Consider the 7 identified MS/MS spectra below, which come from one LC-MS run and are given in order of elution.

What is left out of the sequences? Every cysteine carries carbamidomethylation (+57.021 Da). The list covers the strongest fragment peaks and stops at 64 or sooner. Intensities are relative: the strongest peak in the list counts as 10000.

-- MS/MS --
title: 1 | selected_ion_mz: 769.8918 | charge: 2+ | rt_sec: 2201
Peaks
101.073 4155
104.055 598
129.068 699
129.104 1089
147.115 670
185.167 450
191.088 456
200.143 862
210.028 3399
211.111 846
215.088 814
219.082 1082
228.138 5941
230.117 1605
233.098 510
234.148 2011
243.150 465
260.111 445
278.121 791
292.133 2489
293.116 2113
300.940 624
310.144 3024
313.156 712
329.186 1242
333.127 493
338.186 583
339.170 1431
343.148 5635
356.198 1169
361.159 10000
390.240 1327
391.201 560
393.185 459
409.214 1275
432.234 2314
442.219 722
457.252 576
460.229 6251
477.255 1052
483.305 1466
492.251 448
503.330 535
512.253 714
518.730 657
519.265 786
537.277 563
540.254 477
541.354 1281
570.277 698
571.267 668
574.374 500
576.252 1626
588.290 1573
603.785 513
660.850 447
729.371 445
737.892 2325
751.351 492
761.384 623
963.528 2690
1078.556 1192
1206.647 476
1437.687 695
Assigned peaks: 147.12: y1, 234.15: y2, 390.24: y4, 503.33: y5, 963.53: y9, 1078.56: y10, 1206.65: y11, 660.85: y12++, 219.08: b2, 333.13: b3, 576.25: b5, 518.73: b9++, 603.79: b11++, 129.10: y1-H2O, 512.25: b5-CH4SO, 191.09: a2, 737.89: parent-CH4SO++, 104.06: Imm-M
First choice: M(ox)ANKDPYEALGVSK
Probability: 0.99
Mods: oxidation on M1
Theoretical neutral mass: 1537.7446 Da
Error: +15.8 ppm
Protein match: Chaperone protein DnaJ (dnaJ, A0A1D2LEQ7)

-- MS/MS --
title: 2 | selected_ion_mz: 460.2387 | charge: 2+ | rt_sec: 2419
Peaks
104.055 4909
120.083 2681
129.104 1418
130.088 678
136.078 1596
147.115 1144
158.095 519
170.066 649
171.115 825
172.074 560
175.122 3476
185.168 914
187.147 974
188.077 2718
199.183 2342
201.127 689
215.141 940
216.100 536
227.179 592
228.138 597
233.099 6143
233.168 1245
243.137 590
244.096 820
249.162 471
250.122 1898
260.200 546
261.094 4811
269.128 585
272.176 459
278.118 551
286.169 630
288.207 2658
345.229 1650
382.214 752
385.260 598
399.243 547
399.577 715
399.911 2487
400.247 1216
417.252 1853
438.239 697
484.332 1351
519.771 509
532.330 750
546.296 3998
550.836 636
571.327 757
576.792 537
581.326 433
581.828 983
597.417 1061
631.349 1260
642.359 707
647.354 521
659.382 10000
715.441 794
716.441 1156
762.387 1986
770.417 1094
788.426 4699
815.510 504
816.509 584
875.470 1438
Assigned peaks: 175.12: y1, 288.21: y2, 417.25: y3, 546.30: y4, 659.38: y5, 788.43: y6, 261.09: b2, 158.10: y1-NH3, 399.24: y3-H2O, 642.36: y5-NH3, 770.42: y6-H2O, 233.10: a2, 215.14: EI-CO internal, 243.14: EI internal, 104.06: Imm-M
First choice: MEIEEIR
Probability: 0.99
Mods: none
Theoretical neutral mass: 918.4481 Da
Error: +16.1 ppm
Protein match: Segregation and condensation protein B (scpB, A0A1D2KAI4)
Probably co-isolated: LLNYLDDTQKR [z=3] - 227.18: b2, 532.33: y4, 647.35: y5, 762.39: y6, 875.47: y7

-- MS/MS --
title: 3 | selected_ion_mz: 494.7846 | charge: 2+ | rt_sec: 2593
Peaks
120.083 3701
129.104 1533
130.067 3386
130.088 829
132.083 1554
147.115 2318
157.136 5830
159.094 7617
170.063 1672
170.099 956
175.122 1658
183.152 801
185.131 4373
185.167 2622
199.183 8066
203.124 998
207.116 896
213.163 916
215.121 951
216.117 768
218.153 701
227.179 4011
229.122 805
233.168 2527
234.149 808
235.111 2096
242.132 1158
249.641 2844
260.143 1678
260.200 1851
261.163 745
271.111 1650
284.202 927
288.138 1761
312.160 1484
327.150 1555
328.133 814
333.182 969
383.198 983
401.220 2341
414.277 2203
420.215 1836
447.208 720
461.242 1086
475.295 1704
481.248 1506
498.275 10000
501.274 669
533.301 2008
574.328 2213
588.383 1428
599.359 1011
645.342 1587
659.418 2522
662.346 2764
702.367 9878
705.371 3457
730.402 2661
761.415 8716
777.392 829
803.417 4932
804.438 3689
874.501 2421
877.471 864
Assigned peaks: 147.12: y1, 218.15: y2, 461.24: y4, 574.33: y5, 705.37: y6, 804.44: y7, 185.13: b2, 284.20: b3, 129.10: y1-H2O, 130.09: y1-NH3, 157.14: a2
First choice: ALVMLNEAK
Probability: 0.99
Mods: none
Theoretical neutral mass: 987.5423 Da
Error: +12.5 ppm
Probably co-isolated: WTGFPPER [z=2] - 175.12: y1, 288.14: b2, 401.22: y3, 498.28: y4, 645.34: y5, 702.37: y6, 803.42: y7

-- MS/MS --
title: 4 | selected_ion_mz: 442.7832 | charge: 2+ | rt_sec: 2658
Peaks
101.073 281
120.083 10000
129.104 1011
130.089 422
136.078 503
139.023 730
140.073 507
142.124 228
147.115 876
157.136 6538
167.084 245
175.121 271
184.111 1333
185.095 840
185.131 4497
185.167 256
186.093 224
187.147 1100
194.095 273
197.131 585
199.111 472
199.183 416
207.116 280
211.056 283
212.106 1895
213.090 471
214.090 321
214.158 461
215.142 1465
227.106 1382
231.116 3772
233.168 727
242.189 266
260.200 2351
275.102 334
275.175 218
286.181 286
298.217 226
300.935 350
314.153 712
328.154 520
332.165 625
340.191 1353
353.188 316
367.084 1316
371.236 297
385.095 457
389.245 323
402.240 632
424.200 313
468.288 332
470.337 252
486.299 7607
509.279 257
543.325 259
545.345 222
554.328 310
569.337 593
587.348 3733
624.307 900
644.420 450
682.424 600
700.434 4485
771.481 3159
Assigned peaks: 147.12: y1, 260.20: y2, 389.25: y3, 486.30: y4, 587.35: y5, 700.43: y6, 185.13: b2, 298.22: b3, 129.10: y1-H2O, 130.09: y1-NH3, 242.19: y2-H2O, 371.24: y3-H2O, 468.29: y4-H2O, 569.34: y5-H2O, 682.42: y6-H2O, 157.14: a2, 187.15: IT-CO internal, 197.13: IT-H2O internal, 199.11: TP internal, 215.14: IT internal, 227.11: PE internal, 286.18: AIT internal, 328.15: TPE internal, 340.19: PEL internal
First choice: LAITPELK
Probability: 0.99
Mods: none
Theoretical neutral mass: 883.5379 Da
Error: +15.8 ppm

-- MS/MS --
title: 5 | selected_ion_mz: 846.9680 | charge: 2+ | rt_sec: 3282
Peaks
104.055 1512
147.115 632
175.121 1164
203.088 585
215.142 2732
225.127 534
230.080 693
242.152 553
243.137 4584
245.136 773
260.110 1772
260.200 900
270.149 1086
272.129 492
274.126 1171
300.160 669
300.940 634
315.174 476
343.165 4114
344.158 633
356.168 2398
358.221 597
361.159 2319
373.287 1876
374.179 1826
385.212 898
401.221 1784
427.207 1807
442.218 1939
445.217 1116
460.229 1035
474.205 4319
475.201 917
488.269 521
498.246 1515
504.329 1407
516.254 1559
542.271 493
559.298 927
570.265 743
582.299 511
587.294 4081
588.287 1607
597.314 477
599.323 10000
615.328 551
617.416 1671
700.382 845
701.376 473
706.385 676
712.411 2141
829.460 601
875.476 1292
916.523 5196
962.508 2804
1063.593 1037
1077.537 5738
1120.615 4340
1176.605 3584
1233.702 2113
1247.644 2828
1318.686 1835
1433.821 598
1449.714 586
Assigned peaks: 147.12: y1, 706.39: y8, 916.52: y10, 1063.59: y11, 1120.62: y12, 1233.70: y13, 1433.82: y15, 260.11: b2, 361.16: b3, 460.23: b4, 442.22: b4-H2O, 242.15: LGA internal
First choice: VCTVIGFPLGASTTAAK
Probability: 0.99
Mods: only the fixed ones
Theoretical neutral mass: 1691.8916 Da
Error: +17.6 ppm
Protein match: Deoxyribose-phosphate aldolase (deoC, A0A1D2K9D2)

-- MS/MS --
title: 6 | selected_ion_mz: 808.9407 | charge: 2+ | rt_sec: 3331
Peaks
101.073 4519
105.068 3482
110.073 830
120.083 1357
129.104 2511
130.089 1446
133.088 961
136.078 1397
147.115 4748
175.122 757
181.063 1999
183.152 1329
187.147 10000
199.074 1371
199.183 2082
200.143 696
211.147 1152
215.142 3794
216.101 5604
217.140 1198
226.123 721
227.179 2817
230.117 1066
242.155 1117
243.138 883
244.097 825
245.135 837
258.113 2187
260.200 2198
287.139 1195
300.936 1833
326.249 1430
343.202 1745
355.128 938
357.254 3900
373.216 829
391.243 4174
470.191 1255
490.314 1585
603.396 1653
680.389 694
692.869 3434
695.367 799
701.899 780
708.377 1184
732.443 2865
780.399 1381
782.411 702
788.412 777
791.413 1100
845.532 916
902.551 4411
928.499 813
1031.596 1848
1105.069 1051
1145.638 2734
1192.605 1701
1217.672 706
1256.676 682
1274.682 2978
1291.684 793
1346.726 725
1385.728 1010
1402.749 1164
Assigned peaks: 147.12: y1, 260.20: y2, 391.24: y3, 490.31: y4, 603.40: y5, 732.44: y6, 845.53: y7, 902.55: y8, 1031.60: y9, 1145.64: y10, 1274.68: y11, 1402.75: y12, 215.14: b2, 343.20: b3, 129.10: y1-H2O, 130.09: y1-NH3, 1256.68: y11-H2O, 1385.73: y12-NH3, 692.87: y12-H2O++, 187.15: a2, 216.10: EN-CO internal, 217.14: MI-CO internal, 230.12: QE-CO internal, 242.16: LQ internal, 243.14: IE internal, 244.10: EN internal, 245.14: MI internal, 258.11: QE internal, 101.07: Imm-Q
First choice: TLQENEGIELVMIK
Probability: 0.99
Mods: none
Theoretical neutral mass: 1615.8491 Da
Error: +11.0 ppm
Protein match: ATP-dependent RecD2 DNA helicase (recD2, A0A1D2LFR3)

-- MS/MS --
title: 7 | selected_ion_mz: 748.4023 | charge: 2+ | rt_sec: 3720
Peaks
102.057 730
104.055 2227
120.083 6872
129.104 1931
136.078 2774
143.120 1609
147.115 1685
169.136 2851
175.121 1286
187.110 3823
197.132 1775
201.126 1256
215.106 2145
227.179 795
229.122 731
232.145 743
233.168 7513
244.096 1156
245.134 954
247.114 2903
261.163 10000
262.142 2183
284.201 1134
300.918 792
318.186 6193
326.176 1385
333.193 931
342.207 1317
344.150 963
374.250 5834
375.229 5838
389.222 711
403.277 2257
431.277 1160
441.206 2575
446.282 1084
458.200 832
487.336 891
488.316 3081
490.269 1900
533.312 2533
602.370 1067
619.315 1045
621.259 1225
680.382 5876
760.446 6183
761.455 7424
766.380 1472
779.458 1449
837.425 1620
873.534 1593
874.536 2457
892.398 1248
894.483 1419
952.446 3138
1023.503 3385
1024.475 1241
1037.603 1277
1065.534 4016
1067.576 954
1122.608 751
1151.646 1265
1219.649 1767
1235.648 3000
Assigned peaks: 147.12: y1, 389.22: y3, 490.27: y4, 619.32: y5, 766.38: y6, 837.43: y7, 952.45: y8, 1065.53: y9, 261.16: b2, 318.19: b3, 1235.65: b11, 129.10: y1-H2O, 233.17: a2, 284.20: LGI internal, 342.21: ILD internal, 102.06: Imm-E, 120.08: Imm-F
First choice: FLGILDAFETQNK
Probability: 0.99
Mods: none
Theoretical neutral mass: 1494.7718 Da
Error: +12.2 ppm
Protein match: LacI family transcriptional regulator (CNY62_08045, A0A1D2KCZ1)
Probably co-isolated: DVENYIPFEVLR [z=2] - 175.12: y1, 215.11: b2, 344.15: b3, 621.26: b5, 760.45: y6, 873.53: y7

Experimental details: The sample: material: bacterial cells; medium: meat simulation medium; time: exponential growth phase. Digested with trypsin. Mass spectrometer: Q Exactive HF-X. Fragmentation method: HCD.